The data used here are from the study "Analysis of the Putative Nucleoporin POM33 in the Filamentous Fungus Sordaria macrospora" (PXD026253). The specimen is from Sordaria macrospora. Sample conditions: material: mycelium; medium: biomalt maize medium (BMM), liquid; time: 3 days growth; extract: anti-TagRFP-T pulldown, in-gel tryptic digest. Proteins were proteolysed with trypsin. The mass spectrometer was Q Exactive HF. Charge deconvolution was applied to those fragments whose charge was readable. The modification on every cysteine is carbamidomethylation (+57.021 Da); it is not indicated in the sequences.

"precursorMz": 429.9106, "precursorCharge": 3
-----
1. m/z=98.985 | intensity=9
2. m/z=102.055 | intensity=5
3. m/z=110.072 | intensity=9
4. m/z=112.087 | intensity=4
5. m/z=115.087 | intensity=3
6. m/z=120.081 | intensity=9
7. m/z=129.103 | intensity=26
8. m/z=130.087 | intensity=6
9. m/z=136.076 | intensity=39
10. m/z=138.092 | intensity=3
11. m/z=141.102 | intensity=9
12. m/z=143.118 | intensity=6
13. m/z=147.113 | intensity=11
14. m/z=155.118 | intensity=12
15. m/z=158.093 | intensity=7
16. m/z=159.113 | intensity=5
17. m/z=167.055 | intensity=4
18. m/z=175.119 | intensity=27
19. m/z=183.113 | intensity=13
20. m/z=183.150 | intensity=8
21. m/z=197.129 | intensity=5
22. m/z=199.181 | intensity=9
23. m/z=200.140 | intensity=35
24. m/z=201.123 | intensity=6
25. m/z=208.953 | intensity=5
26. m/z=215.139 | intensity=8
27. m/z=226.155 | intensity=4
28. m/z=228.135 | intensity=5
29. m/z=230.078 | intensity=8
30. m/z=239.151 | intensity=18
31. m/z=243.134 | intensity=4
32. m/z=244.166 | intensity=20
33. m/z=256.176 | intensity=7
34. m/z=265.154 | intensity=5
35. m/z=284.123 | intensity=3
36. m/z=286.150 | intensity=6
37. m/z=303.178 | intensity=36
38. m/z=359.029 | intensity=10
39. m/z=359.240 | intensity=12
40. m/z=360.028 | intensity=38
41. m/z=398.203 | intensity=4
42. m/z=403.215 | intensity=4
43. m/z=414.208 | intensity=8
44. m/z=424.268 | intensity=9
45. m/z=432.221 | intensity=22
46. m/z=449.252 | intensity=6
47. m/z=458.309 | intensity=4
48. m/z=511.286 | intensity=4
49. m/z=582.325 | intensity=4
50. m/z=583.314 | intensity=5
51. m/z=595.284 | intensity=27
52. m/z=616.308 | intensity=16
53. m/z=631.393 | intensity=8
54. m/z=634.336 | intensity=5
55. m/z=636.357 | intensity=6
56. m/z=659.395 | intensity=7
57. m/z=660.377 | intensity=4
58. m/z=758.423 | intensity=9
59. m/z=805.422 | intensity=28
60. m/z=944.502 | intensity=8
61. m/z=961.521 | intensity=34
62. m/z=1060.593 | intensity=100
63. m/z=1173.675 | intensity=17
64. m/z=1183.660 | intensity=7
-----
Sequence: NLVRPIYEQR [0.99]
Modified residues: none | Formula: C57H94N18O16 | Theoretical neutral mass: 1286.7095 Da | Mass error: +0.4 ppm | Share of listed intensity explained: 52% | Backbone bonds with an ion: 8 of 9 | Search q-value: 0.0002 | Protein: Cytochrome P450 (SMACR_03578, A0A8S9A629) | Location: 620-629 | Species: Sordaria macrospora | Observed mass: 1286.710 Da
Ion assignments: 102.06: Imm-E; 112.09: Imm-R-NH3; 136.08: Imm-Y; 158.09: y1-NH3+; 175.12: y1+; 200.14: a2+; 228.14: b2+; 256.18: internal VR; 286.15: y2-NH3+; 303.18: y2+; 403.22: y6++; 414.21: y3-H2O+; 432.22: y3+; 595.28: y4+; 805.42: y6+; 944.50: y7-NH3+; 961.52: y7+; 1060.59: y8+; 1173.68: y9+